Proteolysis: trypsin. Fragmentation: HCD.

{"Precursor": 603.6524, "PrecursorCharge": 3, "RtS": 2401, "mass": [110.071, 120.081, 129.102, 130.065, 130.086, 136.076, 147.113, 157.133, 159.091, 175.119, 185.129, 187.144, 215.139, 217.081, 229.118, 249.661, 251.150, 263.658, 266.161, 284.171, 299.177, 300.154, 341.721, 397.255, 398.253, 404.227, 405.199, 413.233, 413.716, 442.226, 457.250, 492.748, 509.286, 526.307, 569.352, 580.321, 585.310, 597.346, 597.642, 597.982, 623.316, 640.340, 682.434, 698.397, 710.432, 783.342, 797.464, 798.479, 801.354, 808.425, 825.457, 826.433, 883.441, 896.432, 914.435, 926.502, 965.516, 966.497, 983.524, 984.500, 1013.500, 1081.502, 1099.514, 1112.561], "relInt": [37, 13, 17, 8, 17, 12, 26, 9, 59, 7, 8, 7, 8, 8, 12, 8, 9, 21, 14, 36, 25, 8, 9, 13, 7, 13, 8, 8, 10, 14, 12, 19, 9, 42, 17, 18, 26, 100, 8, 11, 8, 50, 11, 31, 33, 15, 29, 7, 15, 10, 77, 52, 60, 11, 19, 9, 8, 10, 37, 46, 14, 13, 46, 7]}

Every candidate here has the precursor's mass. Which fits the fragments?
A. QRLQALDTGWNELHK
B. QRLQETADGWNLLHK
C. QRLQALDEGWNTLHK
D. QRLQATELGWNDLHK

Answer: A
Matching b and y ions: 20 for A, 6 for B, 14 for C and 9 for D.

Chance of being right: 99%
Explained peaks: 110.071 imm. H, 129.102 y1-H2O, 130.086 y1-NH3, 147.113 y1, 157.133 internal-AL-CO, 159.091 imm. W, 185.129 internal-AL, 217.081 internal-DT, 229.118 internal-LD, 263.658 b4++, 266.161 y2-H2O, 284.171 y2, 299.177 b5++, 300.154 internal-ALD, 397.255 y3, 398.253 b3, 404.227 b7-H2O++, 405.199 y6-NH3++, 413.233 b7++, 413.716 y6++, 442.226 y7++, 492.748 y8++, 509.286 b4-NH3, 526.307 b4, 569.352 a5, 580.321 b5-NH3, 585.310 b10++, 597.346 b5, 597.642 precursor-H2O+++, 597.982 precursor-NH3+++, 623.316 y5-NH3, 640.340 y5, 682.434 a6, 710.432 b6, 808.425 b7-NH3, 825.457 b7, 883.441 y7, 926.502 b8, 965.516 b9-H2O, 966.497 b9-NH3, 983.524 b9, 1081.502 y9-H2O, 1099.514 y9
Likely also present: LHQYDGSIVVIQNPAR, 3+, precursor 603.99. Ions: 175.119 y1, 251.150 b2, 457.250 y4, 698.397 y6, 797.464 y7, 801.354 b7, 914.435 b8, 1013.500 b9